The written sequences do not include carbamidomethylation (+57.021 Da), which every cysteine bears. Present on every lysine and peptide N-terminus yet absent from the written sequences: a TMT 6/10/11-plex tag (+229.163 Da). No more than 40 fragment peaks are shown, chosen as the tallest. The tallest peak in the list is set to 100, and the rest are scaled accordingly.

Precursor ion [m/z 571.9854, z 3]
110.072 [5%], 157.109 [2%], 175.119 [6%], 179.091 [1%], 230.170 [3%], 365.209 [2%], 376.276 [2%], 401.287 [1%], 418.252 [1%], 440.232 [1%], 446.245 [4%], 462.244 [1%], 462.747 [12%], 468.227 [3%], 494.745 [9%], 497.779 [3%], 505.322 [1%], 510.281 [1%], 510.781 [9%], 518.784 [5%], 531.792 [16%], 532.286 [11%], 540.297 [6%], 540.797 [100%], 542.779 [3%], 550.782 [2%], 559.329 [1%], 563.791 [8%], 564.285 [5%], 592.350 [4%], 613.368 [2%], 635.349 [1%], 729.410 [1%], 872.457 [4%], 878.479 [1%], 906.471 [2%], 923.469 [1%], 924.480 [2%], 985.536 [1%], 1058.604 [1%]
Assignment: VETPTDIHSEK - 0.90
Chemical formula: C69[13C]8H126N16[15N]2O25 | Theoretical neutral mass: 1712.9351 Da | Error: -0.4 ppm | Cleavages seen: 6 of 10 | Observed mass: 1712.934 Da | Stretches of unproven order: V1-T3, P4-D6
Matched peaks: imm H = 110.072; cleaved tag = 230.170; y4++ = 365.209; y1 = 376.276; y2 = 505.322; b3 = 559.329; y3 = 592.350; y4 = 729.410; b6 = 872.457; b7 = 985.536

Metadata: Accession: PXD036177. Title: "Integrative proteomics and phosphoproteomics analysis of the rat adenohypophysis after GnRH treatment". Taxon: Rattus norvegicus. Conditions of this sample: material: adenohypophysis; multiplexed conditions: negative control and GnRH (gonadorelin) treated. Protease: trypsin. Peptides were fragmented with HCD and the spectra were recorded on Q Exactive HF.